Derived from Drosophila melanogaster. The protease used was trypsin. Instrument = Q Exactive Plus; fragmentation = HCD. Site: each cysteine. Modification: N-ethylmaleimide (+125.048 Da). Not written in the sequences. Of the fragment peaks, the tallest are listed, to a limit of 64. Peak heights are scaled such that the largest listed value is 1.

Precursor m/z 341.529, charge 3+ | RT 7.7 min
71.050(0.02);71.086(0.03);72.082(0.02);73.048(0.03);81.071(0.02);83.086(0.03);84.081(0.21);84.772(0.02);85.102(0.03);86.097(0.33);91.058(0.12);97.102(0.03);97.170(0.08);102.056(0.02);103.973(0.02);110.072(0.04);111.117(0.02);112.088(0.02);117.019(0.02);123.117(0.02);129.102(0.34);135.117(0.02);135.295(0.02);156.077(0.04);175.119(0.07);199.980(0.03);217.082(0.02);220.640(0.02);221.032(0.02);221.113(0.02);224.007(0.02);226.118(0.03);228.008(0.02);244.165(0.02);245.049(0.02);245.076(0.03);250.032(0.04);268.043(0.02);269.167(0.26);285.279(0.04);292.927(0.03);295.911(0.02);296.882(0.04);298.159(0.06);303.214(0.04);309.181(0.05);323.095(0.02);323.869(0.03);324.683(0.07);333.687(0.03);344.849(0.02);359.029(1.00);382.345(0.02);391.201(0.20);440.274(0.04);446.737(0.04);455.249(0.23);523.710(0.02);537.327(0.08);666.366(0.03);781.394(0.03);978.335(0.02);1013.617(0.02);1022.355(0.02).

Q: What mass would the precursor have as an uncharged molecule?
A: In daltons, 1021.565, from (m/z − 1.00728) × 3.

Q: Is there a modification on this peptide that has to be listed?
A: No, there is none to report.

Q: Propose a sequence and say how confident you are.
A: LKDEPHKR (very high)

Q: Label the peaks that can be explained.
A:
immonium K-NH3: 84.08
immonium L/I: 86.10
immonium E: 102.06
immonium H: 110.07
immonium R-NH3: 112.09
y1: 175.12
y3^2+: 220.64
y4^2+: 269.17
y2: 303.21
y5-H2O^2+: 324.68
y5^2+: 333.69
y6^2+: 391.20
y3: 440.27
y7-NH3^2+: 446.74
y7^2+: 455.25
y4: 537.33
y5: 666.37
y6: 781.39

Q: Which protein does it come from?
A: Ribosome biogenesis protein BOP1 homolog (CG5033, Q7K0Y1), residues 365 to 372.

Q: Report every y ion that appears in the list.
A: y1, y2, y3, y4, y5, y6 and y7.

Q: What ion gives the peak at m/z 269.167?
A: mz=269.167; ion=y4^2+; description=the last 4 residues (PHKR), charge 2+

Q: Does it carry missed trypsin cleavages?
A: Total missed: 2 (after K2 and K7).